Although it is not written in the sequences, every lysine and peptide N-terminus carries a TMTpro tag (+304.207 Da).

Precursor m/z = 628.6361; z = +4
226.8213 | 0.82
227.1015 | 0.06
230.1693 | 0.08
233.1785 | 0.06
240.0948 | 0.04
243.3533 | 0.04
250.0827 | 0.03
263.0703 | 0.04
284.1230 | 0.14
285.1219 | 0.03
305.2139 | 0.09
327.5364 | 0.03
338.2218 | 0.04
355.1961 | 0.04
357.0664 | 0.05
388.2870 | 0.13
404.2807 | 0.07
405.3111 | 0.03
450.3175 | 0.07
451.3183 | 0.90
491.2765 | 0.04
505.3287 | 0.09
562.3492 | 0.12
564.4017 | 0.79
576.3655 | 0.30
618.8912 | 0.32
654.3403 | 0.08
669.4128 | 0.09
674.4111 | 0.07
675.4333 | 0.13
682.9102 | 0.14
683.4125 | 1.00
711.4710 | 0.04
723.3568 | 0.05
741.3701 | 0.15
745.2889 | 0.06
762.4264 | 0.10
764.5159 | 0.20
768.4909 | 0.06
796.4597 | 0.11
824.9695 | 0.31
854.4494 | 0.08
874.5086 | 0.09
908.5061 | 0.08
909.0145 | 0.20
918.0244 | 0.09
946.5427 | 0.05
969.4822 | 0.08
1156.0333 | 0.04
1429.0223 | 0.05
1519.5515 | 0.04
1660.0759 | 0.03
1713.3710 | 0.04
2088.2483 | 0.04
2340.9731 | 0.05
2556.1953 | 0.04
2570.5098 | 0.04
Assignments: 451.3183 [y1 +K] | 564.4017 [y2 +L] | 764.5159 [y4 +SL] | 404.2807 [b1 +V] | 505.3287 [b2 +T] | 576.3655 [b3 +A] | 675.4333 [b4 +V] | 618.8912 [b6(2+) +EK] | 683.4125 [b7(2+) +E] | 796.4597 [b9(2+) +PE] | 824.9695 [b10(2+) +G] | 874.5086 [b11(2+) +V] | 918.0244 [b12(2+) +S] | 674.4111 [b7-H2O(2+)] | 909.0145 [b12-H2O(2+)] | 227.1015 [int. EP] | 284.1230 [int. PEG] | 562.3492 [int. EK] | 305.2139 [intact tag]
Match: VTAVEKEPEGVSLLK
Assignment confidence: very strong
Mods: only the fixed ones
Molecular formula: C95[13C]21H198N20[15N]6O33
Calculated mass: 2510.5141 Da
Precursor mass error: +0.5 ppm
Share of listed intensity explained: 63%
Bonds covered: 12 of 14
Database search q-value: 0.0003
Protein match: Putative dimethyladenosine transferase (Bd0447, Q6MQL8)
Species: Bdellovibrio bacteriovorus
Order not shown by the fragments: E5-K6, P8-E9

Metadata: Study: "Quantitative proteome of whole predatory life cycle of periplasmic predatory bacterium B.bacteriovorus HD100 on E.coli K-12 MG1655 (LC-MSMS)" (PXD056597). The sample originates from Bdellovibrio bacteriovorus HD100. The sample: strain: HD100 and K-12 MG1655; material: cell pellet; genotype: wild type; medium: Ca/HEPES buffer. The sample was digested using trypsin. Tandem mass spectra were obtained on Orbitrap Fusion Lumos.